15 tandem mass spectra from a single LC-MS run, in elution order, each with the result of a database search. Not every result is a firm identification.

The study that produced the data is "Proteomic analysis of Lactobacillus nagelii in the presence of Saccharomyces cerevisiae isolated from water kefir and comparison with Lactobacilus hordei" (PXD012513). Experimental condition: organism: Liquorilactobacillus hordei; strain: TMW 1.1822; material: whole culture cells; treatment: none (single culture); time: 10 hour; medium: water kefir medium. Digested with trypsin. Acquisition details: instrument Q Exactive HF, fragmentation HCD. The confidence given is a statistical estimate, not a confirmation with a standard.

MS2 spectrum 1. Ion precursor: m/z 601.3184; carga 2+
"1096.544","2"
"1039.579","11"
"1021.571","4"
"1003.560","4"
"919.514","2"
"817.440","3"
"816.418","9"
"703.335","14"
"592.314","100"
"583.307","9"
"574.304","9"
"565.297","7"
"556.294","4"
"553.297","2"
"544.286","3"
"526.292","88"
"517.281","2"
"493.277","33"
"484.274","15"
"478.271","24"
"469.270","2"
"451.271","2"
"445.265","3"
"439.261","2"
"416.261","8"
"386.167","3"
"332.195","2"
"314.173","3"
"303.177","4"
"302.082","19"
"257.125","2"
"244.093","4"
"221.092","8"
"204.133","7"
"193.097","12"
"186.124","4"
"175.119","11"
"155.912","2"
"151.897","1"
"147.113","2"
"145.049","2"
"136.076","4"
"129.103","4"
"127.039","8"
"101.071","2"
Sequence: EKQLEERNR
Assignment confidence: 70%
Also possible: none
Marked peaks:
"1096.544","2" <?>
"1039.579","11" <?>
"1021.571","4" <?>
"1003.560","4" <?>
"919.514","2" <?>
"817.440","3" <?>
"816.418","9" <y6>
"703.335","14" <y5>
"592.314","100" <precursor-H2O++>
"583.307","9" <?>
"574.304","9" <y4>
"565.297","7" <?>
"556.294","4" <y4-H2O>
"553.297","2" <?>
"544.286","3" <?>
"526.292","88" <?>
"517.281","2" <?>
"493.277","33" <?>
"484.274","15" <?>
"478.271","24" <?>
"469.270","2" <?>
"451.271","2" <?>
"445.265","3" <y3>
"439.261","2" <?>
"416.261","8" <?>
"386.167","3" <?>
"332.195","2" <?>
"314.173","3" <?>
"303.177","4" <?>
"302.082","19" <?>
"257.125","2" <?>
"244.093","4" <?>
"221.092","8" <?>
"204.133","7" <?>
"193.097","12" <?>
"186.124","4" <?>
"175.119","11" <y1>
"155.912","2" <?>
"151.897","1" <?>
"147.113","2" <?>
"145.049","2" <?>
"136.076","4" <?>
"129.103","4" <?>
"127.039","8" <?>
"101.071","2" <Imm-Q>

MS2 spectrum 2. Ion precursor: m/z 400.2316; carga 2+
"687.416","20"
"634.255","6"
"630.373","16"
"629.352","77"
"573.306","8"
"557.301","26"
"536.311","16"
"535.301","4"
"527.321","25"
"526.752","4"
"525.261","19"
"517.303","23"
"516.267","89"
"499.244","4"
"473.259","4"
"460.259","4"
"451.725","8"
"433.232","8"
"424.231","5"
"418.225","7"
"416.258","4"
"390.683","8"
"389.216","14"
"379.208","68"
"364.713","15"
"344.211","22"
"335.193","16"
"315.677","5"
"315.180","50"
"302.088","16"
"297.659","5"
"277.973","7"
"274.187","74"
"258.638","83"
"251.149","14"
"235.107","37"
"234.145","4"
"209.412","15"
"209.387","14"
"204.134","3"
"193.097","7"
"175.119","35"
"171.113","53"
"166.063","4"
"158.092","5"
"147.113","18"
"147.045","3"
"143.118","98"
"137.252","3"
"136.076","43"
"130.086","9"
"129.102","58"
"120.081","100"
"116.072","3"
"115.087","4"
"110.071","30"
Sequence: AVLHGFR
Assignment confidence: 85%
Also possible: none
Backbone bonds with an ion: 5 of 6
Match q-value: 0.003
Stretches of unproven order: G5-F6
Marked peaks:
"687.416","20" <?>
"634.255","6" <?>
"630.373","16" <?>
"629.352","77" <y5>
"573.306","8" <?>
"557.301","26" <?>
"536.311","16" <?>
"535.301","4" <?>
"527.321","25" <?>
"526.752","4" <?>
"525.261","19" <?>
"517.303","23" <?>
"516.267","89" <y4>
"499.244","4" <y4-NH3>
"473.259","4" <?>
"460.259","4" <?>
"451.725","8" <?>
"433.232","8" <?>
"424.231","5" <?>
"418.225","7" <?>
"416.258","4" <?>
"390.683","8" <?>
"389.216","14" <?>
"379.208","68" <y3>
"364.713","15" <y6++>
"344.211","22" <?>
"335.193","16" <?>
"315.677","5" <?>
"315.180","50" <y5++>
"302.088","16" <?>
"297.659","5" <?>
"277.973","7" <?>
"274.187","74" <?>
"258.638","83" <y4++>
"251.149","14" <internal LH>
"235.107","37" <?>
"234.145","4" <?>
"209.412","15" <?>
"209.387","14" <?>
"204.134","3" <?>
"193.097","7" <?>
"175.119","35" <y1>
"171.113","53" <b2>
"166.063","4" <?>
"158.092","5" <y1-NH3>
"147.113","18" <?>
"147.045","3" <?>
"143.118","98" <a2>
"137.252","3" <?>
"136.076","43" <?>
"130.086","9" <?>
"129.102","58" <?>
"120.081","100" <Imm-F>
"116.072","3" <?>
"115.087","4" <?>
"110.071","30" <Imm-H>

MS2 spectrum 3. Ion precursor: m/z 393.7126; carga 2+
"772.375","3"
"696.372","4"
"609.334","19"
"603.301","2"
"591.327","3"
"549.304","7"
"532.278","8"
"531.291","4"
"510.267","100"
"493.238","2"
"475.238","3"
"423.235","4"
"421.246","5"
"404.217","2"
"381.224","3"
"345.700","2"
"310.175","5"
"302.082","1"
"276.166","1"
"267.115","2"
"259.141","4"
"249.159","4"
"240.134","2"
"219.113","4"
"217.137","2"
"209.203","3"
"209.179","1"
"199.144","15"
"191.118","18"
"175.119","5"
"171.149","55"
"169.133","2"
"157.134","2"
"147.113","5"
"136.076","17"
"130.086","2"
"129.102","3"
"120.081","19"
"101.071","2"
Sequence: no reliable match

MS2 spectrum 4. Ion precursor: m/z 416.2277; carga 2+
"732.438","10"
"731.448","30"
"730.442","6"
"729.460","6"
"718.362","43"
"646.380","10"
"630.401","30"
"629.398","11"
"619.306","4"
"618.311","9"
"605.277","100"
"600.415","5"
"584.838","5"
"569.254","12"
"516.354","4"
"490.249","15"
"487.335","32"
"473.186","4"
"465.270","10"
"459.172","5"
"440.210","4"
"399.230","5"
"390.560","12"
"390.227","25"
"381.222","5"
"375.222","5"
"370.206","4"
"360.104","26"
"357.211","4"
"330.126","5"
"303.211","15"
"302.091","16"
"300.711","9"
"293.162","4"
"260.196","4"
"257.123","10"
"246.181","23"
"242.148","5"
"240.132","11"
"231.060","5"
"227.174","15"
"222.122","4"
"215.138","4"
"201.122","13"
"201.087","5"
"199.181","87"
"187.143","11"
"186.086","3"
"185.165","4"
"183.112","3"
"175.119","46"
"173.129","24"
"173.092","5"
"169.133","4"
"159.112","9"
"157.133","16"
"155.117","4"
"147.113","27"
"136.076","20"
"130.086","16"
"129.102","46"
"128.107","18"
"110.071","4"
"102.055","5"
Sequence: LIDDLDK
Assignment confidence: 45%
Also possible: LLDDLDK [45%]
These differ only by I and L, which have the same mass.
Marked peaks (best match):
"732.438","10" <?>
"731.448","30" <?>
"730.442","6" <?>
"729.460","6" <?>
"718.362","43" <y6>
"646.380","10" <?>
"630.401","30" <?>
"629.398","11" <?>
"619.306","4" <?>
"618.311","9" <?>
"605.277","100" <y5>
"600.415","5" <?>
"584.838","5" <?>
"569.254","12" <?>
"516.354","4" <?>
"490.249","15" <y4>
"487.335","32" <?>
"473.186","4" <?>
"465.270","10" <?>
"459.172","5" <internal DDLD>
"440.210","4" <?>
"399.230","5" <?>
"390.560","12" <?>
"390.227","25" <?>
"381.222","5" <?>
"375.222","5" <y3>
"370.206","4" <?>
"360.104","26" <?>
"357.211","4" <y3-H2O>
"330.126","5" <?>
"303.211","15" <?>
"302.091","16" <?>
"300.711","9" <?>
"293.162","4" <?>
"260.196","4" <?>
"257.123","10" <?>
"246.181","23" <?>
"242.148","5" <?>
"240.132","11" <?>
"231.060","5" <?>
"227.174","15" <b2>
"222.122","4" <?>
"215.138","4" <?>
"201.122","13" <?>
"201.087","5" <?>
"199.181","87" <a2>
"187.143","11" <?>
"186.086","3" <?>
"185.165","4" <?>
"183.112","3" <?>
"175.119","46" <?>
"173.129","24" <?>
"173.092","5" <?>
"169.133","4" <?>
"159.112","9" <?>
"157.133","16" <?>
"155.117","4" <?>
"147.113","27" <y1>
"136.076","20" <?>
"130.086","16" <y1-NH3>
"129.102","46" <y1-H2O>
"128.107","18" <?>
"110.071","4" <?>
"102.055","5" <?>

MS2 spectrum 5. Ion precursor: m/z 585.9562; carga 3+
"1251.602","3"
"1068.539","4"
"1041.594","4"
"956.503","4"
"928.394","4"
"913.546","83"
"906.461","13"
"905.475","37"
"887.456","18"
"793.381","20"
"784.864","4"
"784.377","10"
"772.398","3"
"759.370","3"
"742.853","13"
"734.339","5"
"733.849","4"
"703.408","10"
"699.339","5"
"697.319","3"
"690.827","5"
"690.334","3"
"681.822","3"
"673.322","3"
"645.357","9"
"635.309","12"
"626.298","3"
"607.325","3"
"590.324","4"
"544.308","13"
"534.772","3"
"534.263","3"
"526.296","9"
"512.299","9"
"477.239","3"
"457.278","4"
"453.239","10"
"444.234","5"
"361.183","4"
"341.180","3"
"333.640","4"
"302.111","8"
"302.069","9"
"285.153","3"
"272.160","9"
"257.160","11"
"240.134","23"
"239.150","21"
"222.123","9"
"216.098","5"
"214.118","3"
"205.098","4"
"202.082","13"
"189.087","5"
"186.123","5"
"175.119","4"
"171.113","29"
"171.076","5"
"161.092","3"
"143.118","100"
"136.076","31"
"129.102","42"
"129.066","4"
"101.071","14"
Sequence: no reliable match

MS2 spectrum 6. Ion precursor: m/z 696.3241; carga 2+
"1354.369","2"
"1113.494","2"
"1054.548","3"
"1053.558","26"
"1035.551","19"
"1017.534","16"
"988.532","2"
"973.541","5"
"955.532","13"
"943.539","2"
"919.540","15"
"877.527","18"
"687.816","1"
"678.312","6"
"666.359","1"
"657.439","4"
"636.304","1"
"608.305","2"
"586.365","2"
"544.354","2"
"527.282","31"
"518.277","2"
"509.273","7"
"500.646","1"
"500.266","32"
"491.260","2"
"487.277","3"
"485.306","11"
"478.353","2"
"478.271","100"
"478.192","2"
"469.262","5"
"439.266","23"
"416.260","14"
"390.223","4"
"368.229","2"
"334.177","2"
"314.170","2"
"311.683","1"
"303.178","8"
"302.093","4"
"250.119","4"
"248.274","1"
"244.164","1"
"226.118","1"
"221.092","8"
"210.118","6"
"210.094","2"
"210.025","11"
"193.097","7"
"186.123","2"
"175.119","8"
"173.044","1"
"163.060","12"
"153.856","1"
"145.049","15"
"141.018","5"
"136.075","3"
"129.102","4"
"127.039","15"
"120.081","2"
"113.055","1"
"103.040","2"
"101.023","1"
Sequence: unidentified

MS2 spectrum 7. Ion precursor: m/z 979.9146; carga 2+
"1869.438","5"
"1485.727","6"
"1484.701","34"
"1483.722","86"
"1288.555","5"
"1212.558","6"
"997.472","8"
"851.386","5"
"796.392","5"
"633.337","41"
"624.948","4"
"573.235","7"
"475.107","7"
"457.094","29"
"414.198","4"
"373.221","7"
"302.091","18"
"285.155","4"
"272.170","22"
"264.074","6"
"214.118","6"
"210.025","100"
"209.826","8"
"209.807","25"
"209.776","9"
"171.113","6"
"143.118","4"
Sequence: no reliable match

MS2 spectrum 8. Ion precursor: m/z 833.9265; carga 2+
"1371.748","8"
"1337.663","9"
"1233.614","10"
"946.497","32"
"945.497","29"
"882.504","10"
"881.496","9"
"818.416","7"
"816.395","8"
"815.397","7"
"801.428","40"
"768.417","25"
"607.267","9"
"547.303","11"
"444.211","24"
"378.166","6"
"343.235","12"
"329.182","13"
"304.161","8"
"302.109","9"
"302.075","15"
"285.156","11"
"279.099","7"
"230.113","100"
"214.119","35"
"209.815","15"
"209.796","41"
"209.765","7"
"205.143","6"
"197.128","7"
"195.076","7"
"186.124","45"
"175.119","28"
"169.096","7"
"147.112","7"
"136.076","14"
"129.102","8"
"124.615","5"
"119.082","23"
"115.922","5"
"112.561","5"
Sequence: no peptide assigned

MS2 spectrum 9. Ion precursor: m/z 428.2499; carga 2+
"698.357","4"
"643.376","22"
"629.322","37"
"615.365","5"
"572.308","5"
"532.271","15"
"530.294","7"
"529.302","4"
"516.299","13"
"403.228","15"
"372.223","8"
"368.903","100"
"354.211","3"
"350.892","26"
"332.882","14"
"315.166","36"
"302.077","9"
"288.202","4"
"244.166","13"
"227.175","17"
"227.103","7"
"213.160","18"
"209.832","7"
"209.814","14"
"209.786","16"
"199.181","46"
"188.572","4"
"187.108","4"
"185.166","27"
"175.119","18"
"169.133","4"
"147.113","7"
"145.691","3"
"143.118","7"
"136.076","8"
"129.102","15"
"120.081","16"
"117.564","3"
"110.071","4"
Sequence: LLPEIDR
Assignment confidence: 65%
Also possible: none
Marked peaks:
"698.357","4" <?>
"643.376","22" <?>
"629.322","37" <y5>
"615.365","5" <?>
"572.308","5" <?>
"532.271","15" <y4>
"530.294","7" <?>
"529.302","4" <?>
"516.299","13" <?>
"403.228","15" <y3>
"372.223","8" <?>
"368.903","100" <?>
"354.211","3" <?>
"350.892","26" <?>
"332.882","14" <?>
"315.166","36" <y5++>
"302.077","9" <?>
"288.202","4" <?>
"244.166","13" <?>
"227.175","17" <b2>
"227.103","7" <?>
"213.160","18" <?>
"209.832","7" <?>
"209.814","14" <?>
"209.786","16" <?>
"199.181","46" <a2>
"188.572","4" <?>
"187.108","4" <?>
"185.166","27" <?>
"175.119","18" <y1>
"169.133","4" <?>
"147.113","7" <?>
"145.691","3" <?>
"143.118","7" <?>
"136.076","8" <?>
"129.102","15" <?>
"120.081","16" <?>
"117.564","3" <?>
"110.071","4" <?>

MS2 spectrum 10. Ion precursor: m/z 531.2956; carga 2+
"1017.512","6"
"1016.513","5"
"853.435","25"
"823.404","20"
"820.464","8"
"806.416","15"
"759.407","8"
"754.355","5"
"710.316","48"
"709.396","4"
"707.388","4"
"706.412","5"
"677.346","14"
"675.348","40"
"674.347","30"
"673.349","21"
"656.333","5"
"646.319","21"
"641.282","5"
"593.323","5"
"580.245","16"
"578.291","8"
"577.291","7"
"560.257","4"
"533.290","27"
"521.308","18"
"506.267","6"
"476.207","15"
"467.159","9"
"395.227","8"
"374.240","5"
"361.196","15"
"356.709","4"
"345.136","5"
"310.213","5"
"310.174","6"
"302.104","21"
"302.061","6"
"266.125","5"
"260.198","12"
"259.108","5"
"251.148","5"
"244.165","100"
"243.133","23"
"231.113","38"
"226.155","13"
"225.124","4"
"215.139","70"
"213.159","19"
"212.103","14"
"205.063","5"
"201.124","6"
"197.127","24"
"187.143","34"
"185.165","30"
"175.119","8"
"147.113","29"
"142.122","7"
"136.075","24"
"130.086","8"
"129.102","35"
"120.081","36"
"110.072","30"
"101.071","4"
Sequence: none found

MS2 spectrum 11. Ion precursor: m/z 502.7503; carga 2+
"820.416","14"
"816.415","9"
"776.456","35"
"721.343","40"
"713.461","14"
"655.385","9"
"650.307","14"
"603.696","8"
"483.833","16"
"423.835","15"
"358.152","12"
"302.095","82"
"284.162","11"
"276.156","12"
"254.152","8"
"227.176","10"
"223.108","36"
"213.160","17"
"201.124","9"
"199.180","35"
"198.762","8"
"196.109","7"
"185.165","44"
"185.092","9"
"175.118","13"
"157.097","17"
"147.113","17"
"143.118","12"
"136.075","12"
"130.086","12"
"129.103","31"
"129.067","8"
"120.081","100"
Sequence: no reliable match

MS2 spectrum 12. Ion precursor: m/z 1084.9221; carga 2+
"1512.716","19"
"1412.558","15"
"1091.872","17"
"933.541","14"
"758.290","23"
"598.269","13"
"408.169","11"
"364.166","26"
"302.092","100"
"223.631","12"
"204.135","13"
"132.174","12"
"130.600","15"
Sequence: M[+15.9949]FENTDSNEPVMC[+57.0215]SFC[+57.0215]GK
Assignment confidence: 35%
Also possible: MFENTDSNEPVM[+15.9949]C[+57.0215]SFC[+57.0215]GK [20%]
Localization is not certain.
Marked peaks (best match):
"1512.716","19" <?>
"1412.558","15" <?>
"1091.872","17" <?>
"933.541","14" <?>
"758.290","23" <y6>
"598.269","13" <y5>
"408.169","11" <?>
"364.166","26" <y3>
"302.092","100" <?>
"223.631","12" <?>
"204.135","13" <y2>
"132.174","12" <?>
"130.600","15" <?>

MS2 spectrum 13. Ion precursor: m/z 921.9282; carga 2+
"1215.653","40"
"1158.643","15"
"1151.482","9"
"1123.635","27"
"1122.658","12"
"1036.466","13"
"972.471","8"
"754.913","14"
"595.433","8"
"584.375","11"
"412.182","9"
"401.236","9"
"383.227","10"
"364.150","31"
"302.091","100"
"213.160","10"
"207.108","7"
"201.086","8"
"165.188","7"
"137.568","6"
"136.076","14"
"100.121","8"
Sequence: no peptide assigned

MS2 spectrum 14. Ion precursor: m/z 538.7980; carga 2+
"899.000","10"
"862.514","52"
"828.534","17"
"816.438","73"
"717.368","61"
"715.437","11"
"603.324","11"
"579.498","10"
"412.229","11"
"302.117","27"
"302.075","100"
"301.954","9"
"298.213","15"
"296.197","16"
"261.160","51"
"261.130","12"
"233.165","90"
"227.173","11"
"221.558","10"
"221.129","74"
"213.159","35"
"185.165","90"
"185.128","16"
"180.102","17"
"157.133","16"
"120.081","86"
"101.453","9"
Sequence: unidentified

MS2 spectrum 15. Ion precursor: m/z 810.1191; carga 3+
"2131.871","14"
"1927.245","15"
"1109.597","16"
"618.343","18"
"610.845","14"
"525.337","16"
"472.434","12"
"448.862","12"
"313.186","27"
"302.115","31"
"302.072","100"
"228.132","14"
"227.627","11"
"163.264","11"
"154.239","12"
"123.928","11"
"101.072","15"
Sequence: IAQVILKNPGDAVNYTISELAAK
Assignment confidence: 60%
Also possible: none
Marked peaks:
"2131.871","14" <?>
"1927.245","15" <?>
"1109.597","16" <?>
"618.343","18" <y6>
"610.845","14" <b12++>
"525.337","16" <b5>
"472.434","12" <?>
"448.862","12" <?>
"313.186","27" <b3>
"302.115","31" <?>
"302.072","100" <?>
"228.132","14" <?>
"227.627","11" <?>
"163.264","11" <?>
"154.239","12" <?>
"123.928","11" <?>
"101.072","15" <Imm-Q>